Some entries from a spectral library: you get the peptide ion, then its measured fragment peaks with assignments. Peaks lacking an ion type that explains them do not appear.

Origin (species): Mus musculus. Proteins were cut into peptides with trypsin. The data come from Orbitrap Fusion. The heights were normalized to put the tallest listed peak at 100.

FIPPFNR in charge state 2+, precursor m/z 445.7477
112.09 1 Imm-R-NH3
120.08 42 Imm-F
175.12 7 y1
195.11 2 internal-PP
217.13 1 internal-PF-CO
233.17 54 a2
245.13 2 internal-PF
261.16 7 b2
267.15 33 y4^2+
272.14 2 y2-NH3
289.16 2 y2
315.67 100 y5^2+
342.18 1 internal-PPF
359.17 1 internal-PFN
436.23 9 y3
456.23 3 internal-PPFN
515.27 1 y4-H2O
516.26 3 y4-NH3
533.28 77 y4
613.31 9 y5-NH3
630.34 82 y5
Match probability: 99%

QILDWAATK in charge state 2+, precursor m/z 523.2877
101.07 14 a1
129.10 100 y1-H2O
130.09 22 y1-NH3
147.11 35 y1
159.09 29 Imm-W
187.11 12 y4-NH3^2+
214.16 70 a2
224.14 25 b2-H2O
242.15 14 b2
248.16 33 y2
319.20 24 y3
390.24 32 y4
452.25 11 b4-H2O
514.28 44 precursor-H2O^2+
576.32 54 y5
691.34 59 y6
709.37 11 b6-H2O
804.43 56 y7
Match probability: 99%